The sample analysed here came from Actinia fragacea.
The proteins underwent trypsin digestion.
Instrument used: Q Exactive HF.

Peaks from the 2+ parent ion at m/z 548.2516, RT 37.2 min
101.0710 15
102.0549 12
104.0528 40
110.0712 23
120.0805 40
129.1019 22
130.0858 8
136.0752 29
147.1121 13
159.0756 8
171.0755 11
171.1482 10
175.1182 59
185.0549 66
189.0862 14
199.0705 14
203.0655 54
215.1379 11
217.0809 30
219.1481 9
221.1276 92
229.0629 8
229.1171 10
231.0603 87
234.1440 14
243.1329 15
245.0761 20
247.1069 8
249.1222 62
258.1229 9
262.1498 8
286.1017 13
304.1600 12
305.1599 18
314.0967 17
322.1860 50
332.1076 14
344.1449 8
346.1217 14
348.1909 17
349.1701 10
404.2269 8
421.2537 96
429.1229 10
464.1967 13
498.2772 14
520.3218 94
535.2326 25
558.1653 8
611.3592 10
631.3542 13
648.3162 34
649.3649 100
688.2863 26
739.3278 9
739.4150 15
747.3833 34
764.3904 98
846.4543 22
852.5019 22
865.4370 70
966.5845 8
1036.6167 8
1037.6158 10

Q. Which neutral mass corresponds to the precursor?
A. Take the m/z, subtract 1.00728, multiply what remains by 2, and you get 1094.489 Da.

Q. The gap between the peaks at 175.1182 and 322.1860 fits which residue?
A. Taking the difference yields 147.0678, in agreement with phenylalanine (F), residue mass 147.0684.

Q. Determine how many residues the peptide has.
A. Number of residues: 9.

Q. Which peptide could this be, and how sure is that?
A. {"DDTDEVVFR": 0.99}

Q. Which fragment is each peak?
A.
175.1182 → y1+
322.1860 → y2+
421.2537 → y3+
520.3218 → y4+
649.3649 → y5+
764.3904 → y6+
865.4370 → y7+
231.0603 → b2+
332.1076 → b3+
305.1599 → y2-NH3+
404.2269 → y3-NH3+
631.3542 → y5-H2O+
314.0967 → b3-H2O+
429.1229 → b4-H2O+
558.1653 → b5-H2O+
203.0655 → a2+
189.0862 → internal DT-CO
199.0705 → internal DT-H2O
217.0809 → internal DT
229.1171 → internal EV
245.0761 → internal DE
344.1449 → internal DEV
346.1217 → internal TDE
102.0549 → E immonium
120.0805 → F immonium

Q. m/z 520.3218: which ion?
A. The ion y4+ gives the peak at m/z 520.3218; it corresponds to the last 4 residues (VVFR), charge 1+.

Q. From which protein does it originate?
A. Titin-like (LOC116304391, A0A6P8ISM0, Actinia tenebrosa), residues 1068 to 1076.